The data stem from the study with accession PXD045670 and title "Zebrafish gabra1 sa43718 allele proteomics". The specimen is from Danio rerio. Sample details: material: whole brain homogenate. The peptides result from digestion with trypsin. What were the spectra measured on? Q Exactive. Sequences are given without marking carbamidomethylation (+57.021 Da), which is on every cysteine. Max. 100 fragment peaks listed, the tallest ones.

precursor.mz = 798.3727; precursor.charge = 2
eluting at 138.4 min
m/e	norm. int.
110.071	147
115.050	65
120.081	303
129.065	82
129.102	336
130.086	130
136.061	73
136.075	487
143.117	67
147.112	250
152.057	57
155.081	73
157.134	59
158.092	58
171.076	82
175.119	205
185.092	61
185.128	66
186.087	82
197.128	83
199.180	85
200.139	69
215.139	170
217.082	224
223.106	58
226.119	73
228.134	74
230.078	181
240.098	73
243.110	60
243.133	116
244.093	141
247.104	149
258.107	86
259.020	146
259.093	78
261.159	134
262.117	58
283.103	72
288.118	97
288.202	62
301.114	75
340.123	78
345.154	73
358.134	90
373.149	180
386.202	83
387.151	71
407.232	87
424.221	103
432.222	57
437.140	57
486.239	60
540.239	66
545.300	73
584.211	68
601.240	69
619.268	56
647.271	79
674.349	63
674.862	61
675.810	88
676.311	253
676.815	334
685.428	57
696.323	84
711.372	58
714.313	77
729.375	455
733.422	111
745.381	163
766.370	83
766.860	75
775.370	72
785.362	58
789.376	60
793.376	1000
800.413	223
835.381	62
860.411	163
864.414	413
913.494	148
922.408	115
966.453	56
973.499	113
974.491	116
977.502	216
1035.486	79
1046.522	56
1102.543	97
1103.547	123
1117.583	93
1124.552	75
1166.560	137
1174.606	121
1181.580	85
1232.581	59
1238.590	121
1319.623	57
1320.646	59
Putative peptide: GGDQGGFLAPSSDM(ox)IK
ID confidence: secure, 99%
Modifications: oxidation on M14
Elemental formula: C67H106N18O25S
Calculated monoisotopic mass: 1594.7297 Da
Intensity explained: 43%
Protein's organism: Danio rerio
Neutral mass: 1594.731 Da
Residues whose order the peaks leave open: S11-D13, M14-I15
Identified fragments: 147.112 (y1+); 407.232 (y3+); 696.323 (y6+); 793.376 (y7+); 864.414 (y8+); 977.502 (y9+); 1124.552 (y10+); 1181.580 (y11+); 1238.590 (y12+); 115.050 (b2+); 230.078 (b3+); 358.134 (b4+); 129.102 (y1-H2O+); 130.086 (y1-NH3+); 729.375 (y7-CH4SO+); 775.370 (y7-H2O+); 800.413 (y8-CH4SO+); 913.494 (y9-CH4SO+); 1117.583 (y11-CH4SO+); 1174.606 (y12-CH4SO+); 340.123 (b4-H2O+); 601.240 (b7-H2O+); 714.313 (b8-H2O+); 785.362 (b9-H2O+); 766.370 (parent-CH4SO++); 789.376 (parent-H2O++); 243.110 (int. QGG); 262.117 (int. GGF); 301.114 (int. GDQ); 387.151 (int. PSSD); 647.271 (int. PSSDM(ox)I); 120.081 (immonium F)